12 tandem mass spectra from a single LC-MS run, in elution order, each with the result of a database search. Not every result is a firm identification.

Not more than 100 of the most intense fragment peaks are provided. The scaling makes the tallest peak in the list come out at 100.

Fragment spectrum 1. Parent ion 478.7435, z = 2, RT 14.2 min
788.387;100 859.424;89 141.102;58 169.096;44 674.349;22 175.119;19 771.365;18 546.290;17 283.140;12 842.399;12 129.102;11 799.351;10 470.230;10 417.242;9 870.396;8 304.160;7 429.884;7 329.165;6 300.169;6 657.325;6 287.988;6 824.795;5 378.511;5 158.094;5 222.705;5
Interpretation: PANQEIER - 0.99
Chemical formula: C39H65N13O15
Calculated monoisotopic mass: 955.4723 Da
Intensity explained: 87%
Protein's organism: Mus musculus
Observed mass: 955.472 Da
Cleavage: one end was not made by the enzyme
Assignments: 788.39 is y(6); 859.42 is y(7); 141.10 is a(2); 169.10 is b(2); 674.35 is y(5); 175.12 is y(1); 771.37 is y(6)-17; 546.29 is y(4); 283.14 is b(3); 842.40 is y(7)-17; 470.23 is parent-17^2; 417.24 is y(3); 304.16 is y(2); 329.17 is y(5)-17^2; 657.33 is y(5)-17; 158.09 is y(1)-17

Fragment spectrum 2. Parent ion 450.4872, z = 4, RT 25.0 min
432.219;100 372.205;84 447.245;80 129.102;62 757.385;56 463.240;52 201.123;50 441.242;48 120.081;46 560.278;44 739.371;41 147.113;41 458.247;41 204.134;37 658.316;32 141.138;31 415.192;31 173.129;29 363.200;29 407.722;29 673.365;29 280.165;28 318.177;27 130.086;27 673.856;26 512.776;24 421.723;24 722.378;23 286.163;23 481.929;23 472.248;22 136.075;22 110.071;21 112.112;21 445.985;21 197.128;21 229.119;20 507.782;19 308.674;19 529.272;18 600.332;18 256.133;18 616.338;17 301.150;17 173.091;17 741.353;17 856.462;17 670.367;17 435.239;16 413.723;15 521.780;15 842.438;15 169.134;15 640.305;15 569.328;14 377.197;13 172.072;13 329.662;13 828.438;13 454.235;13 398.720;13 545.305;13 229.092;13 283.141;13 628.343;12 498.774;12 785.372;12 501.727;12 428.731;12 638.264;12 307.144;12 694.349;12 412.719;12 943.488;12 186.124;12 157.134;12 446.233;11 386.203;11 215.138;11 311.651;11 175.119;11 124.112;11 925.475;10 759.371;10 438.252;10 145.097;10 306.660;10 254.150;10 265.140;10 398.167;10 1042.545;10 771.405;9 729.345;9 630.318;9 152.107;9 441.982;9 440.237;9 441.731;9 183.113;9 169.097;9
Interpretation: ERKDEIATVET[-18.0106]INNGK - 0.85
Chemical formula: C75H127N23O28
Calculated monoisotopic mass: 1797.9221 Da
Intensity explained: 41%
Protein's organism: Mus musculus
Observed mass: 1797.920 Da
Assignments: 432.22 is y(4); 129.10 is y(1)-18; 757.39 is y(7); 463.24 is b(8)-18^2; 739.37 is y(7)-18; 147.11 is y(1); 204.13 is y(2); 658.32 is b(5); 415.19 is y(4)-17; 318.18 is y(3); 130.09 is y(1)-17; 512.78 is b(9)-18^2; 421.72 is b(7)^2; 472.25 is b(8)^2; 445.99 is parent-18^4; 529.27 is b(4); 256.13 is b(4)-18^2; 301.15 is y(3)-17; 856.46 is y(8); 521.78 is b(9)^2; 842.44 is b(7); 640.31 is b(5)-18; 377.20 is b(6)-18^2; 329.66 is b(5)^2; 545.31 is y(5); 628.34 is y(6); 428.73 is y(8)^2; 412.72 is b(7)-18^2; 943.49 is b(8); 186.12 is y(2)-18; 446.23 is parent-17^4; 386.20 is b(6)^2; 925.48 is b(8)-18; 265.14 is b(4)^2; 1042.55 is b(9); 771.41 is b(6); 630.32 is a(5)

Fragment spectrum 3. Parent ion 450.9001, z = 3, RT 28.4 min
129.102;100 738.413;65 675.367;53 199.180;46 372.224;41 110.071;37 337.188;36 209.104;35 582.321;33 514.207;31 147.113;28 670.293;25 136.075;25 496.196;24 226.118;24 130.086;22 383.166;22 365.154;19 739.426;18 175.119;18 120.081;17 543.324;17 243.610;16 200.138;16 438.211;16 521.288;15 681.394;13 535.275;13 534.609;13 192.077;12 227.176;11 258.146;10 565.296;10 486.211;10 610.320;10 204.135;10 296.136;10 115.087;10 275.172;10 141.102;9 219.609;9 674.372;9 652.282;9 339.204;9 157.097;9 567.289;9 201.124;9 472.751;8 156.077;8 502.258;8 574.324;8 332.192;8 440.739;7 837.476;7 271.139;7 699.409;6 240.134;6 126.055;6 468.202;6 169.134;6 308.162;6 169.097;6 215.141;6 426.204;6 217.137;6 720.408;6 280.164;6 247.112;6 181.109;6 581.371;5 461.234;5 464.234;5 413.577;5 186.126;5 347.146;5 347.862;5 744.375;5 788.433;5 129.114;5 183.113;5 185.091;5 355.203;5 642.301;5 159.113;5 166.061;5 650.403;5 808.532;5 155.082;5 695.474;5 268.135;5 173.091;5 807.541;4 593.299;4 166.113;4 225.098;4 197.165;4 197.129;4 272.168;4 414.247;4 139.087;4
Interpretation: AHSSMVGVN[-17.0265]LPQK - 0.70
Observed mass: 1349.678 Da
Assignments: 129.10 is y(1)-18; 738.41 is y(7); 372.22 is y(3); 110.07 is imm(H); 209.10 is b(2); 582.32 is y(5); 514.21 is b(5); 147.11 is y(1); 670.29 is b(7); 496.20 is b(5)-18; 130.09 is y(1)-17; 383.17 is b(4); 365.15 is b(4)-18; 681.39 is y(6); 258.15 is y(2)-17; 565.30 is y(5)-17; 486.21 is a(5); 296.14 is b(3); 275.17 is y(2); 652.28 is b(7)-18; 339.20 is int LPQ; 837.48 is y(8); 308.16 is int N[-17.0265]LP; 181.11 is a(2); 355.20 is y(3)-17; 642.30 is a(7)

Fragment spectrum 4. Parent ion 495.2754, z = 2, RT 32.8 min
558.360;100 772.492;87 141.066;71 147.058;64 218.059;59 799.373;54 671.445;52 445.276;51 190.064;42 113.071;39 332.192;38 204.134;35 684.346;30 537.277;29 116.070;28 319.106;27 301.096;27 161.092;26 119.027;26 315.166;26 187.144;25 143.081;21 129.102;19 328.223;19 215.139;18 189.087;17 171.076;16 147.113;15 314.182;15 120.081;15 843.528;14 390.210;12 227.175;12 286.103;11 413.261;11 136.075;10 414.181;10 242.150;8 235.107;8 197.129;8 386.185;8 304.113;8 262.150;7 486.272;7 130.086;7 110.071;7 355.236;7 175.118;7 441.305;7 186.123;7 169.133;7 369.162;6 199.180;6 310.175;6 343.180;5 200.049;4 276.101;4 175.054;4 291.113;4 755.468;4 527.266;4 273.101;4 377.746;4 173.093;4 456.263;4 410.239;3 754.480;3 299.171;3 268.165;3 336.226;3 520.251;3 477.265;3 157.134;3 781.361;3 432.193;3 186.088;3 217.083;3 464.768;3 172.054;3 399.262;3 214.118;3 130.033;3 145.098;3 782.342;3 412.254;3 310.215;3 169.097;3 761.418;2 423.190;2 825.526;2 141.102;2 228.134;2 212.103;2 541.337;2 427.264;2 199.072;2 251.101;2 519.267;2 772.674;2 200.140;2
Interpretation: GC[+57.0215]TLLIANK - 0.75
Observed mass: 988.536 Da
Assignments: 558.36 is y(5); 772.49 is y(7); 218.06 is b(2); 671.45 is y(6); 445.28 is y(4); 190.06 is a(2); 332.19 is y(3); 319.11 is b(3); 301.10 is b(3)-18; 315.17 is y(3)-17; 187.14 is int TL-28; 129.10 is y(1)-18; 328.22 is int TLL; 215.14 is int TL; 147.11 is y(1); 314.18 is y(3)-18; 227.18 is int LL; 414.18 is b(4)-18; 197.13 is int TL-18; 486.27 is parent-18^2; 130.09 is y(1)-17; 441.31 is int TLLI; 199.18 is int LL-28; 200.05 is b(2)-18; 291.11 is a(3); 755.47 is y(7)-17; 527.27 is b(5)-18; 377.75 is y(7)-18^2; 754.48 is y(7)-18; 299.17 is int IAN; 336.23 is y(6)^2; 432.19 is b(4); 186.09 is int AN; 412.25 is int LIAN; 310.22 is int TLL-18; 541.34 is y(5)-17; 427.26 is y(4)-18

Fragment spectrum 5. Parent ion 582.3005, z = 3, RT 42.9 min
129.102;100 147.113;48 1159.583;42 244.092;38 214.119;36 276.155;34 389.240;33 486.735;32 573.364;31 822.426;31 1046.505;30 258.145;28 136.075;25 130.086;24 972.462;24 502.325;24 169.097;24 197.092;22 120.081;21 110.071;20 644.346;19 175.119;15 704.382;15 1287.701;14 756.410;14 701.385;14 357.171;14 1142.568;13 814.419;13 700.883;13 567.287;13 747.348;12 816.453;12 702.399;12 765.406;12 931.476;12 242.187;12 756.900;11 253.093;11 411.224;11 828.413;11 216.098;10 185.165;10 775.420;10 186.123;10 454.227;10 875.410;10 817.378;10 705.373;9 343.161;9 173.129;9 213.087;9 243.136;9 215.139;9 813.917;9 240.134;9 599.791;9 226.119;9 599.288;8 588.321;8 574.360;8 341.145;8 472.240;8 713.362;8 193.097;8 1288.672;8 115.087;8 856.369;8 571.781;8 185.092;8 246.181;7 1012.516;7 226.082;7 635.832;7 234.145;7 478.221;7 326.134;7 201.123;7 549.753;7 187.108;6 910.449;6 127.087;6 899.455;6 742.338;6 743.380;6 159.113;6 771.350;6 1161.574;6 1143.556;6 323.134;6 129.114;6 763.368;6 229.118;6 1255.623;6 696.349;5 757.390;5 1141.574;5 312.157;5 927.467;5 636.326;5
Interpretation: ETQIVSLPQEENEVK at M+2 - 0.99
Chemical formula: C74H123N19O29
Calculated monoisotopic mass: 1741.8734 Da
Intensity explained: 23%
Protein's organism: Mus musculus
Observed mass: 1743.880 Da (M+2 peak)
Assignments: 129.10 is y(1)-18; 147.11 is y(1); 486.74 is y(8)^2; 130.09 is y(1)-17; 972.46 is y(8); 747.35 is y(6); 756.90 is y(13)^2; 454.23 is b(4)-18; 875.41 is y(7); 213.09 is b(2)-18; 341.15 is b(3)-18; 472.24 is b(4); 246.18 is y(2); 478.22 is y(8)-17^2; 636.33 is y(11)^2

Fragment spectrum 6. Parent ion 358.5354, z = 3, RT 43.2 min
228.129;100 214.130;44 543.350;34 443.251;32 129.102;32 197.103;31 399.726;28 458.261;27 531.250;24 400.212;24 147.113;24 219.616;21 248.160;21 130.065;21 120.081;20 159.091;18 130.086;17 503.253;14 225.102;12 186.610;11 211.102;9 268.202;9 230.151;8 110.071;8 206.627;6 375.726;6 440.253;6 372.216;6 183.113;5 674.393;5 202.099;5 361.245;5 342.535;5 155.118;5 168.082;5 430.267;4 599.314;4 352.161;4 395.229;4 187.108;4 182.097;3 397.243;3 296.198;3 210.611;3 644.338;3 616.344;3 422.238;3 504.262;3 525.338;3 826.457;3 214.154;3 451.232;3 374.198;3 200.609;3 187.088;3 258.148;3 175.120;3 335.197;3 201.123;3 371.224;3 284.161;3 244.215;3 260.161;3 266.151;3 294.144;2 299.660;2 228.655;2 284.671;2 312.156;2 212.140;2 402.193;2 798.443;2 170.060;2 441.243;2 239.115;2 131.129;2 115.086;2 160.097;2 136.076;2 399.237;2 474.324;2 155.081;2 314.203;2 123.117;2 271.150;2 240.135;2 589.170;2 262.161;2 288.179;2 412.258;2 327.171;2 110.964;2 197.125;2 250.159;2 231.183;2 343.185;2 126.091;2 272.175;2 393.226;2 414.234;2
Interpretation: GRWMLS[-18.0106]LTK - 0.85
Chemical formula: C49H80N14O11S
Calculated monoisotopic mass: 1072.5852 Da
Intensity explained: 41%
Protein's organism: Mus musculus
Observed mass: 1072.584 Da
Assignments: 214.13 is b(2); 543.35 is y(5); 129.10 is y(1)-18; 197.10 is b(2)-17; 531.25 is b(4); 400.21 is b(3); 147.11 is y(1); 248.16 is y(2); 159.09 is imm(W); 130.09 is y(1)-17; 503.25 is a(4); 230.15 is y(2)-18; 372.22 is a(3); 674.39 is y(6); 361.25 is y(3); 430.27 is y(4); 397.24 is int LS[-18.0106]LT; 296.20 is int LS[-18.0106]L; 644.34 is b(5); 525.34 is y(5)-18; 200.61 is b(3)^2; 284.16 is int S[-18.0106]LT; 266.15 is int S[-18.0106]LT-18; 412.26 is y(4)-18; 272.18 is y(5)^2

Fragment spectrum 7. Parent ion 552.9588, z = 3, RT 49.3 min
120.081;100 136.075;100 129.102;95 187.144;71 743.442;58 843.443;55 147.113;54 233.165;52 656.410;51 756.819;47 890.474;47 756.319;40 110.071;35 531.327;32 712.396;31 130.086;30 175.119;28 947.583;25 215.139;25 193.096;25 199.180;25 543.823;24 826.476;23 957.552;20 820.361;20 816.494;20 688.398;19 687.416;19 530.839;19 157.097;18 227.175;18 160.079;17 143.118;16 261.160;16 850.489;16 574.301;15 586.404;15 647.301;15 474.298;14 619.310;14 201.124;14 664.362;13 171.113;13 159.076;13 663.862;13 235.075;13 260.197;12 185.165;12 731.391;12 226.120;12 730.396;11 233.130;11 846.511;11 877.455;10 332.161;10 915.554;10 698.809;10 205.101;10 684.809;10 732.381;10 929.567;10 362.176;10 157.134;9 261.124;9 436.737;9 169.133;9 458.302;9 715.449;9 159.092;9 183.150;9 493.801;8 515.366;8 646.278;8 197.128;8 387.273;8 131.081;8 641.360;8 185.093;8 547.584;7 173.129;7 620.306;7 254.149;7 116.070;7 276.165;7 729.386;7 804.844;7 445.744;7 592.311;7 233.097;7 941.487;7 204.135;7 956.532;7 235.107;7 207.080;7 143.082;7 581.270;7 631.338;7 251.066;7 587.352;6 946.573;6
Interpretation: MTPPPGPQYGVGSVLR at M+1 - 0.90
Chemical formula: C74H118N20O21S
Calculated monoisotopic mass: 1654.8501 Da
Intensity explained: 16%
Protein's organism: Mus musculus
Observed mass: 1655.855 Da (M+1 peak)
Assignments: 136.08 is imm(Y); 531.33 is y(5); 712.40 is y(14)^2; 175.12 is y(1); 687.42 is y(7); 850.49 is y(8); 474.30 is y(4); 664.36 is y(13)^2 iso1; 663.86 is y(13)^2; 205.10 is a(2); 387.27 is y(3); 233.10 is b(2); 581.27 is b(6)

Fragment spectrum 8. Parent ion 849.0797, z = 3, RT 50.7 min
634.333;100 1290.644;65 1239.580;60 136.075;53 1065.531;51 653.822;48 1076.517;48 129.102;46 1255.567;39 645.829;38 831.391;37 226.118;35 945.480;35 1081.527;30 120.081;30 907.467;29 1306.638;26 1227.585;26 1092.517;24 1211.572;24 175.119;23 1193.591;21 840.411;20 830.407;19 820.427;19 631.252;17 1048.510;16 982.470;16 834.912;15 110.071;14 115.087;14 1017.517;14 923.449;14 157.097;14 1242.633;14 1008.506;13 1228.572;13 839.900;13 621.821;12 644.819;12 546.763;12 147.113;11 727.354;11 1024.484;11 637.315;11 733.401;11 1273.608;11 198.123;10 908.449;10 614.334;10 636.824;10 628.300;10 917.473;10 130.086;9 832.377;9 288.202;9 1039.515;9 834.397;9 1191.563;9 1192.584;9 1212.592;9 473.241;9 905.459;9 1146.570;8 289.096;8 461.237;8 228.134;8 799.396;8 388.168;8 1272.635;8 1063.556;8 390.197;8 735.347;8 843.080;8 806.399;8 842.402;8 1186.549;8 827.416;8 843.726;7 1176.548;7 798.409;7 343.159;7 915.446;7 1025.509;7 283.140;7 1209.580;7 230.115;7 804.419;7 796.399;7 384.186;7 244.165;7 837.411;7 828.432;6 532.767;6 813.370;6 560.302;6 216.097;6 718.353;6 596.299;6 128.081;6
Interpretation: none found
Observed mass: 2544.217 Da

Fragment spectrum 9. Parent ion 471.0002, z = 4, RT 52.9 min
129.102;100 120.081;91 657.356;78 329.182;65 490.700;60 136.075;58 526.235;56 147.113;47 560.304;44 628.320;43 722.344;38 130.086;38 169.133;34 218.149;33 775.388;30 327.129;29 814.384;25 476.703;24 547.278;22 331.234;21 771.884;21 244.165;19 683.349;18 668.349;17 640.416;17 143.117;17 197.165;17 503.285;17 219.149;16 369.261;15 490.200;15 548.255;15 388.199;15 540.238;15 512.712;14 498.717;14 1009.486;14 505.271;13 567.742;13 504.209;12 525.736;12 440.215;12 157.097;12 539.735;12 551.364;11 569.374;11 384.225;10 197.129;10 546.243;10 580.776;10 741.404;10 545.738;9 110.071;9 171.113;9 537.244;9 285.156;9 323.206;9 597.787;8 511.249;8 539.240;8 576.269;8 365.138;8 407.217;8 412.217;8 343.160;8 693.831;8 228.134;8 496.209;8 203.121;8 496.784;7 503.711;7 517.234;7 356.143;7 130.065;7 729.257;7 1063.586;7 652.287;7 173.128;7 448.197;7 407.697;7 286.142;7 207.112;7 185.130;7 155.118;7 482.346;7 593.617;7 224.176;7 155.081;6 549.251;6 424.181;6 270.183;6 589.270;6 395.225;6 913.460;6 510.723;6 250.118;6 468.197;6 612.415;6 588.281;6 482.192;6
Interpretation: KLPVGFT[-18.0106]FSFPC[+57.0215]RQSK - 0.35
Observed mass: 1879.972 Da
Assignments: 129.10 is y(1)-18; 120.08 is imm(F); 147.11 is y(1); 722.34 is y(12)^2; 130.09 is y(1)-17; 775.39 is y(6); 547.28 is y(14)^3; 771.88 is y(13)^2; 388.20 is y(6)^2; 1009.49 is y(8); 693.83 is y(11)^2; 224.18 is b(2)-18

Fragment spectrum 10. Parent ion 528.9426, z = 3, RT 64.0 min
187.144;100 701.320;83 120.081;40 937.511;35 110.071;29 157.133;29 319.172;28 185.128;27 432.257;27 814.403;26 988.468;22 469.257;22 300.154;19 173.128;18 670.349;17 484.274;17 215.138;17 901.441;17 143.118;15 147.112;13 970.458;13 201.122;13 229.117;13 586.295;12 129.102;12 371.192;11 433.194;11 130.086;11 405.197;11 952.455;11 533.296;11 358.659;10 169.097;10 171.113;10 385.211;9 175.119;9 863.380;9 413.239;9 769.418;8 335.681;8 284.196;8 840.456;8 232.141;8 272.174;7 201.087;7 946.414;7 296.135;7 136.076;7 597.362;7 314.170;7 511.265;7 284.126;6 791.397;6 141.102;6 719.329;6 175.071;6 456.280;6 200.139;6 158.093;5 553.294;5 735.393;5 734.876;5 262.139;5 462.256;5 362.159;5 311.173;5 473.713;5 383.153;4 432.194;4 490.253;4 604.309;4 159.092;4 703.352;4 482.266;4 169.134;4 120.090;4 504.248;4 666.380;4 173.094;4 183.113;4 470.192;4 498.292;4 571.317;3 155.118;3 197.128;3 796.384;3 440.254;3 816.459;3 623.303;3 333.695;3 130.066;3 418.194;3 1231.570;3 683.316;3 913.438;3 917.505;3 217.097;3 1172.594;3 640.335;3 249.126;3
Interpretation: LAVEALSSLDGD[-18.0106]LSGR - 0.70; else LAVEALSSLD[-18.0106]GDLSGR - 0.20
These differ only in where the modification sits.
Protein's organism: Mus musculus
Observed mass: 1583.806 Da
Assignments (first sequence): 701.32 is y(7); 157.13 is a(2); 319.17 is y(3); 185.13 is b(2); 432.26 is y(4); 814.40 is y(8); 988.47 is y(10); 300.15 is int AVE; 484.27 is b(5); 901.44 is y(9); 970.46 is y(10)-18; 586.30 is y(6); 371.19 is int AVEA; 175.12 is y(1); 413.24 is b(4); 284.20 is b(3); 232.14 is y(2); 597.36 is b(6); 314.17 is int EAL; 511.27 is y(5)-18; 456.28 is a(5); 158.09 is y(1)-17; 383.15 is int LDGD[-18.0106]; 666.38 is b(7)-18; 683.32 is y(7)-18; 1172.59 is y(12)

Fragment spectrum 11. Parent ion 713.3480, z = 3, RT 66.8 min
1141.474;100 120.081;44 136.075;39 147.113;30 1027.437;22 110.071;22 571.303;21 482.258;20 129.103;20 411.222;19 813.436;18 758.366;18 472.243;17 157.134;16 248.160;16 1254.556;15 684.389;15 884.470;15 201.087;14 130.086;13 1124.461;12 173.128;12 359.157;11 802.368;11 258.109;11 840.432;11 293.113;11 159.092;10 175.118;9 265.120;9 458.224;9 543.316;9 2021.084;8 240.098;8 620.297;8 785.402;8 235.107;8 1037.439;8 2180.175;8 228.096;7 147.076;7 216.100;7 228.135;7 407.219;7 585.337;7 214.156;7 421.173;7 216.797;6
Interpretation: VTEQLIEAINN[-17.0265]GDFEAYTK - 0.60; else VTEQLIEAIN[-17.0265]NGDFEAYTK - 0.10
These differ only in where the modification sits.
Observed mass: 2137.022 Da
Assignments (first sequence): 1141.47 is y(10); 120.08 is imm(F); 136.08 is imm(Y); 147.11 is y(1); 1027.44 is y(9); 571.30 is b(5); 482.26 is y(4); 129.10 is y(1)-18; 411.22 is y(3); 813.44 is b(7); 758.37 is y(6); 248.16 is y(2); 1254.56 is y(11); 684.39 is b(6); 884.47 is b(8); 201.09 is int EA; 130.09 is y(1)-17; 1124.46 is y(10)-17; 173.13 is a(2); 359.16 is int TEQ; 258.11 is int EQ; 458.22 is b(4); 240.10 is int EQ-18; 235.11 is int AY; 228.14 is int IN

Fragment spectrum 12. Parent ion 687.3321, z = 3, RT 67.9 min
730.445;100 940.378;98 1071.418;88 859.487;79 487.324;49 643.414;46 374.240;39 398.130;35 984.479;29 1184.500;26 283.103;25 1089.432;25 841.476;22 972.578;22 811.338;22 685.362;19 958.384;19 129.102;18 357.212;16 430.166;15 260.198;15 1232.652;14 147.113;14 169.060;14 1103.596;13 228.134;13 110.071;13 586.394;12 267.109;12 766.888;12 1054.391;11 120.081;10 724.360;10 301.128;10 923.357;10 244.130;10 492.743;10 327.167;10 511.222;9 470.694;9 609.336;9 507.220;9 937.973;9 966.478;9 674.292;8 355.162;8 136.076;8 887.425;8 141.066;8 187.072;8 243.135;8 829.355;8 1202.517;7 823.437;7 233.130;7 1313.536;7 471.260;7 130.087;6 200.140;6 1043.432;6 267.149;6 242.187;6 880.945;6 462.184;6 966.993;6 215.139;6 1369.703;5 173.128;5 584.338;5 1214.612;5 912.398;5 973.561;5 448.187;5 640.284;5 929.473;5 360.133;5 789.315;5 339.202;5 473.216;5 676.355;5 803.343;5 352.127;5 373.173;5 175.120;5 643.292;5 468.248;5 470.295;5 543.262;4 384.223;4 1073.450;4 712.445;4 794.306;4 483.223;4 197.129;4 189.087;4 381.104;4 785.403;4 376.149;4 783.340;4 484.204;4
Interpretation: MNNILTSATEPYDLSFSR at M+1 - 0.80
Observed mass: 2058.974 Da (M+1 peak)
Assignments: 984.48 is y(8); 120.08 is imm(F); 724.36 is y(6); 492.74 is y(8)^2; 609.34 is y(5); 966.48 is y(8)-18; 136.08 is imm(Y); 887.43 is y(7); 360.13 is b(3); 473.22 is b(4); 175.12 is y(1)

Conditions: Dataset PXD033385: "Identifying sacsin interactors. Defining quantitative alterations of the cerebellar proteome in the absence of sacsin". The study's record names Homo sapiens and Mus musculus. Experimental condition: strain: C57BL/6; material: cerebellum; genotype: wild type; extract: whole tissue lysate (8 M urea); method: Orbitrap Exploris 480. The peptides come from proteins digested with trypsin. Fragmentation used: HCD.